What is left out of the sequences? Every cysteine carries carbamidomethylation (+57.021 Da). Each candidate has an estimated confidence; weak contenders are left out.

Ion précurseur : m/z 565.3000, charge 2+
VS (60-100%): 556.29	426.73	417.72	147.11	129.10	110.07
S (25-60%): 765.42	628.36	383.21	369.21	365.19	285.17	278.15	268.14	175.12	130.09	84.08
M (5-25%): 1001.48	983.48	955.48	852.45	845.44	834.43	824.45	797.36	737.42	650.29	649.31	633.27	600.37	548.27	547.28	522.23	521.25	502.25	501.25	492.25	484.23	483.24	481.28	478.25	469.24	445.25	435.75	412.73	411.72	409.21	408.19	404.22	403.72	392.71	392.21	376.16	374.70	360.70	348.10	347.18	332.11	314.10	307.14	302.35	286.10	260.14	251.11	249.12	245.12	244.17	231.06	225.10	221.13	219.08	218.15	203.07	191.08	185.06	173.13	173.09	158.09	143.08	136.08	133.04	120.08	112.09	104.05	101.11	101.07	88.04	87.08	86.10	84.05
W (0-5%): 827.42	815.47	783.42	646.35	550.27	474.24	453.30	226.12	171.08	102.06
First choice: QRPVFHSMK
Est. probability: 0.95
Formula: C50H80N16O12S
Monoisotopic mass: 1128.5862 Da
Precursor mass error: -0.7 ppm
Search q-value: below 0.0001
Measured neutral mass: 1128.585 Da
Order not fixed by the main ion series: Q1-R2
Marked peaks: 426.73 b7^2; 129.10 y1-H2O; 147.11 y1; 417.72 b7-H2O^2; 110.07 H immonium; 556.29 precursor-H2O^2; 383.21 b6^2; 365.19 y3; 84.08 K-NH3 immonium; 628.36 b5; 278.15 y2; 765.42 b6; 268.14 b2-NH3; 130.09 y1-NH3; 285.17 b2; 845.44 y7; 120.08 F immonium; 737.42 a6; 492.25 b8^2; 852.45 b7; 502.25 y4; 104.05 M immonium; 483.24 b8-H2O^2; 112.09 R-NH3 immonium; 481.28 b4; 101.07 a1; 191.08 int SM-CO; 225.10 int HS; 84.05 Q-NH3 immonium; 219.08 int SM; 260.14 y2-H2O; 649.31 y5; 101.11 K immonium; 834.43 b7-H2O; 347.18 y3-H2O; 484.23 y4-H2O; 824.45 a7; 374.70 y6^2; 827.42 y7-H2O; 453.30 a4

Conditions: Species of origin: Giardia duodenalis assemblage B. Trophozoite pellets lysed in 8 M urea, reduced, alkylated, acetone precipitated, trypsin digested; 500 ng injected in triplicate on EASY-nLC 1000 C18 60 min gradient, Q Exactive HF, top-15 data-dependent acquisition. Sample conditions: strain: WBC6; material: trophozoites; genotype: wild type (untransfected); medium: modified TYI-S-33. Peptides were generated by digestion with trypsin. Setup: Q Exactive HF, HCD.